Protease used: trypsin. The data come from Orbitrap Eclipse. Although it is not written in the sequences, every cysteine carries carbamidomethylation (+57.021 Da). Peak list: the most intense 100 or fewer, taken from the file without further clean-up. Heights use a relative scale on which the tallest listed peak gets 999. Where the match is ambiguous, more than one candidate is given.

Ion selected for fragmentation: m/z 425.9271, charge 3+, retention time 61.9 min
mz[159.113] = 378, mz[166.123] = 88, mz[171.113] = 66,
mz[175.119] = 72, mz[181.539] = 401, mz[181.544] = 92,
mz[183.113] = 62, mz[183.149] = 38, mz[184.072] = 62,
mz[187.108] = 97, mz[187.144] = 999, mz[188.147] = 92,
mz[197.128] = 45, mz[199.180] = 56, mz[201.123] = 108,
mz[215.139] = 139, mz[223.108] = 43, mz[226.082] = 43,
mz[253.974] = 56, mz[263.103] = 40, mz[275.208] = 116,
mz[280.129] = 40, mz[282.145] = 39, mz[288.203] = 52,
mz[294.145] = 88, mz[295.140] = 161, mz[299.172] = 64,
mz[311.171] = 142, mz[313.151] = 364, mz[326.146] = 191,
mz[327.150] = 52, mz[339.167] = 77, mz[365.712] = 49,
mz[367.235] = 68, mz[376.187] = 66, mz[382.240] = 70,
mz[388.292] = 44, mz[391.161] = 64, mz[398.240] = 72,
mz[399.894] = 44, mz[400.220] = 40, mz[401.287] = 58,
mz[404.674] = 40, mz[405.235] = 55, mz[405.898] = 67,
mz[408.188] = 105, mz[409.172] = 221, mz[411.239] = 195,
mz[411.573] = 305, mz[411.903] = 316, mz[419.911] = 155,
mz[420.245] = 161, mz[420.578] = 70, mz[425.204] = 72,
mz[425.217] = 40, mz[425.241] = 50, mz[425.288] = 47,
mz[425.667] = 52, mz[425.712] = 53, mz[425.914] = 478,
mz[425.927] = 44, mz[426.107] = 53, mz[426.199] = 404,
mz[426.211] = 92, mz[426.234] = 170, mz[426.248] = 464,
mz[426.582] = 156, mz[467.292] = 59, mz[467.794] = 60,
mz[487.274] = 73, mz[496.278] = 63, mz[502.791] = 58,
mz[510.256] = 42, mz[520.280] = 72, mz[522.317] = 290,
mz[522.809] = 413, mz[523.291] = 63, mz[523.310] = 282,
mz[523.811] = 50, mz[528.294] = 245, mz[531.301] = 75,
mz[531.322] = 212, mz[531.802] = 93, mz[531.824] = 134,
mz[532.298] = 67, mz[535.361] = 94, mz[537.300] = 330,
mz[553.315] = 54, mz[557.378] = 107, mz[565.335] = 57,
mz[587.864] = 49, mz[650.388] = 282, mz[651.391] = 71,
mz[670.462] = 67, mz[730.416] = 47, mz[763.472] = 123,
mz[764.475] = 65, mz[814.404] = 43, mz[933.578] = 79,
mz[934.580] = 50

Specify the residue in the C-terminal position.
Lysine (K).

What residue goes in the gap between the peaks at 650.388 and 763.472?
Observed 113.084, residue mass 113.084, matched to leucine or isoleucine (L/I).

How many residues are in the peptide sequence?
Its length is 11 residues.

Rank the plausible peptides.
TIQGLIDFIKK
Probability correct: 0.99

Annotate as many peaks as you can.
275.208 y2; 388.292 y3; 535.361 y4; 650.388 y5; 763.472 y6; 382.240 y6++; 933.578 y8; 467.292 y8++; 531.322 y9++; 587.864 y10++; 215.139 b2; 400.220 b4; 565.335 b10++; 522.317 y9-H2O++; 522.809 y9-NH3++; 197.128 b2-H2O; 496.278 b5-NH3; 187.144 a2; 425.927 p+++; 299.172 int IQG; 376.187 int IDF; 188.147 a2 isotope; 467.794 y8++ isotope; 523.310 y9-NH3++ isotope; 523.811 y9-NH3++ 2nd isotope; 531.824 y9++ isotope; 651.391 y5 isotope; 764.475 y6 isotope; 934.580 y8 isotope